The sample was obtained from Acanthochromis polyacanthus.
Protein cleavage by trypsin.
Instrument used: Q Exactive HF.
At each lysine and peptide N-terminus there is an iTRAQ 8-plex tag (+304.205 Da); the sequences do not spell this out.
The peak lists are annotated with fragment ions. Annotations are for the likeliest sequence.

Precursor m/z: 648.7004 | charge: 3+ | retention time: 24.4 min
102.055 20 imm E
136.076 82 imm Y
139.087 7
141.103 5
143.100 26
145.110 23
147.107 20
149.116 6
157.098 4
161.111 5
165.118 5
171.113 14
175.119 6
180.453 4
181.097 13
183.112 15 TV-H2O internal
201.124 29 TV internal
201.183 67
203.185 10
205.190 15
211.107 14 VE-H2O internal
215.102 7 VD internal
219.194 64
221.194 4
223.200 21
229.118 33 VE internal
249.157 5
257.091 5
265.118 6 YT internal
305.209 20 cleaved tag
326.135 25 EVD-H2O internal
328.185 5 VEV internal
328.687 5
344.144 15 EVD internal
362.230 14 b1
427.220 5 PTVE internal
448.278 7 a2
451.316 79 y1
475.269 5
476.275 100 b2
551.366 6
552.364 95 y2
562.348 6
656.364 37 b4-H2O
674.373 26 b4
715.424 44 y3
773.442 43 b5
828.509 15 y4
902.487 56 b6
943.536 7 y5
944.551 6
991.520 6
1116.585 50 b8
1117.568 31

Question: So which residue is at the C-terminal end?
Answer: K, lysine.

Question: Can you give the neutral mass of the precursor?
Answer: From (m/z − 1.00728) × 3 we get 1943.079 Da.

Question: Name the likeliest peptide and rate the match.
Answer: GNPTVEVDLYTK - confident, 99%

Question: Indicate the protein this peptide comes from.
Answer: phosphopyruvate hydratase (A0A3Q1GHD0), residues 16 to 27 (other genes whose proteins hold it: 3).